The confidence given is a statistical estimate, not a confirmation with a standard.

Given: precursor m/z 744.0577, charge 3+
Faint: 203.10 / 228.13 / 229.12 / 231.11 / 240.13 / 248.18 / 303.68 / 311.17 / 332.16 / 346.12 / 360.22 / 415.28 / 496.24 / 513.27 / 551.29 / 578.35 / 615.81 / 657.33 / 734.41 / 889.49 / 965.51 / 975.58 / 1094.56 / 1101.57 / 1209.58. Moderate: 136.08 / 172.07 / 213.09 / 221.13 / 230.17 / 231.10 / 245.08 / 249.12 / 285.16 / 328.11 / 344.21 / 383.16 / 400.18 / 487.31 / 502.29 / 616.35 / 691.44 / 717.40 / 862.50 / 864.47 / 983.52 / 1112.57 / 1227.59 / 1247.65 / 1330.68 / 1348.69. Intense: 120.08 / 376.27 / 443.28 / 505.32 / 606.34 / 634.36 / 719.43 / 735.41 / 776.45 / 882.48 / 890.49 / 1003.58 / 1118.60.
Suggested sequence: (tmt)-NVYIGNLDETFTEEK(tmt)
Reliability: 99%
Modifications: a TMT 6/10/11-plex tag on the N-terminus and a TMT 6/10/11-plex tag on K15 | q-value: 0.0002 | Neutral mass: 2229.151 Da | Order not shown by the fragments: none
Assignments:
120.08: imm. F
136.08: imm. Y
172.07: int GN
203.10: int ET-28
213.09: int ET-18
221.13: int TF-28
228.13: int NL
229.12: int LD
230.17: whole tag
231.10: int ET
231.11: int TF-18
245.08: int DE
249.12: int TF
285.16: int IGN
328.11: int DET-18
344.21: b1
346.12: int DET
376.27: y1
400.18: int GNLD
415.28: a2
443.28: b2
487.31: y2-18
505.32: y2
578.35: a3
606.34: b3
616.35: y3-18
634.36: y3
691.44: a4
717.40: y4-18
719.43: b4
735.41: y4
776.45: b5
862.50: a6
864.47: y5-18
882.48: y5
890.49: b6
965.51: y6-18
975.58: a7
983.52: y6
1003.58: b7
1094.56: y7-18
1101.57: b8-17
1112.57: y7
1118.60: b8
1209.58: y8-18
1227.59: y8
1247.65: b9
1330.68: b10-18
1348.69: b10

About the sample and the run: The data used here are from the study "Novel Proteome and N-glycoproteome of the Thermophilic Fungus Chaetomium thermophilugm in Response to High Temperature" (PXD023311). The biological source of the sample is Thermochaetoides thermophila. The digestion used trypsin. Data were collected with HCD fragmentation on Q Exactive Plus.